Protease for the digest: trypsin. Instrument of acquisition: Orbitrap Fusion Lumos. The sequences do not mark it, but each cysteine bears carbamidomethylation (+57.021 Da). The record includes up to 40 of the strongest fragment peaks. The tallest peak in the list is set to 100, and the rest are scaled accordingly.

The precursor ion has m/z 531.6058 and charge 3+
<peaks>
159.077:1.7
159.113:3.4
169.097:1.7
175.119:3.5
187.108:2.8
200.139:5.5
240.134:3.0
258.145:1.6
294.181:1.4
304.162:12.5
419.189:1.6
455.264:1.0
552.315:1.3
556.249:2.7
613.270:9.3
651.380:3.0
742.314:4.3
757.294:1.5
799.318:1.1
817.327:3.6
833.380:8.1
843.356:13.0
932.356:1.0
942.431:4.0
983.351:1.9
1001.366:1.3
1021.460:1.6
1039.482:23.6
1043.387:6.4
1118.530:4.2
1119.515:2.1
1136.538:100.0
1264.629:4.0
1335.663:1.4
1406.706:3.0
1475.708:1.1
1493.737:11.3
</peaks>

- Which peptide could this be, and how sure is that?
  VSAAKPPVTEGHDER
Assignment confidence: 0.99

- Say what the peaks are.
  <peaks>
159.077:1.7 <SA internal>
159.113:3.4 <a2>
169.097:1.7 <b2-H2O>
175.119:3.5 <y1>
187.108:2.8 <b2>
200.139:5.5 <AK internal>
240.134:3.0 <b3-H2O>
258.145:1.6 <b3>
294.181:1.4 <PPV internal>
304.162:12.5 <y2>
419.189:1.6 <y3>
455.264:1.0 <unassigned>
552.315:1.3 <unassigned>
556.249:2.7 <y4>
613.270:9.3 <y5>
651.380:3.0 <b7>
742.314:4.3 <y6>
757.294:1.5 <unassigned>
799.318:1.1 <unassigned>
817.327:3.6 <unassigned>
833.380:8.1 <unassigned>
843.356:13.0 <y7>
932.356:1.0 <unassigned>
942.431:4.0 <y8>
983.351:1.9 <unassigned>
1001.366:1.3 <unassigned>
1021.460:1.6 <unassigned>
1039.482:23.6 <y9>
1043.387:6.4 <unassigned>
1118.530:4.2 <y10-H2O>
1119.515:2.1 <y10-NH3>
1136.538:100.0 <y10>
1264.629:4.0 <y11>
1335.663:1.4 <y12>
1406.706:3.0 <y13>
1475.708:1.1 <unassigned>
1493.737:11.3 <y14>
</peaks>

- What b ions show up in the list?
  b2, b3 and b7.

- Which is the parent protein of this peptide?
  Uncharacterized protein (g.23924, A0A1B6GHY0, Cuerna arida), residues 39 to 53.

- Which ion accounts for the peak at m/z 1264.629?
  m/z 1264.629 is identified as y11, representing the last 11 residues (KPPVTEGHDER), charge 1+.